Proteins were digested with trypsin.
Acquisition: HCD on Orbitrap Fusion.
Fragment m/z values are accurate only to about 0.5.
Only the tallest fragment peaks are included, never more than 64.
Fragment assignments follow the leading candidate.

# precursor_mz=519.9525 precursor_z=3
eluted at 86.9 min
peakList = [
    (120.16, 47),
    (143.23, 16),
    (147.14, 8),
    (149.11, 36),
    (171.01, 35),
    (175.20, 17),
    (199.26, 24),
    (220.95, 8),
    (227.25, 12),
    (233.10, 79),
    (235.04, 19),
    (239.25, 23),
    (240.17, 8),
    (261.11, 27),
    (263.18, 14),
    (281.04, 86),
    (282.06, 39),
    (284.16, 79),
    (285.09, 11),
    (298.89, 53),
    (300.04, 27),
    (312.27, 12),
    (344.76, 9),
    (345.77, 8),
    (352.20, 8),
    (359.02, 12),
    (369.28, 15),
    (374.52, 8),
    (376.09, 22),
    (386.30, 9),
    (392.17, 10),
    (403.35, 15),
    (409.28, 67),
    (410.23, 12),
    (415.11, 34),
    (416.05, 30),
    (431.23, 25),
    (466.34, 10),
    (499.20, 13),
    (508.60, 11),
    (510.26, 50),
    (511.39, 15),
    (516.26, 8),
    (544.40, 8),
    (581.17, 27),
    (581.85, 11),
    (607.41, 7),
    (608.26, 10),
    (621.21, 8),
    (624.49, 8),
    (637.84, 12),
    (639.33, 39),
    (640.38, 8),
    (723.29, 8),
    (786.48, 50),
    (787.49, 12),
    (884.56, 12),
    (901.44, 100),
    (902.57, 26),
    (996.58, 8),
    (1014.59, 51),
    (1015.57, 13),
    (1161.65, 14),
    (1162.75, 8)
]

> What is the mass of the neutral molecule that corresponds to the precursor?
1556.836 Da; that is (m/z − 1.00728) times 3.

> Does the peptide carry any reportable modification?
No modification to report.

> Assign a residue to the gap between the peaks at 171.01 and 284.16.
The gap comes to 113.15. The residue that fits is leucine or isoleucine (L/I), residue mass 113.08.

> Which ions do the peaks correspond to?
mz,ion
175.20,y1
312.27,y2
409.28,y3
510.26,y4
639.33,y5
786.48,y6
901.44,y7
1014.59,y8
1161.65,y9
581.17,y9(2+)
637.84,y10(2+)
723.29,y12(2+)
171.01,b2
284.16,b3
544.40,b5
996.58,y8-H2O
143.23,a2
369.28,a4
120.16,F immonium
410.23,y3 13C
511.39,y4 13C
640.38,y5 13C
787.49,y6 13C
902.57,y7 13C
1015.57,y8 13C
1162.75,y9 13C

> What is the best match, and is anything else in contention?
IGLLFIDFETPHR (99%)

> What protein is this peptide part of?
Putative pyridoxamine 5'-phosphate oxidase, putative flavin-nucleotide-binding protein (TK0001_0051, A0A2N9AH12), residues 102 to 114 (not unique: other genes encoding it, 2).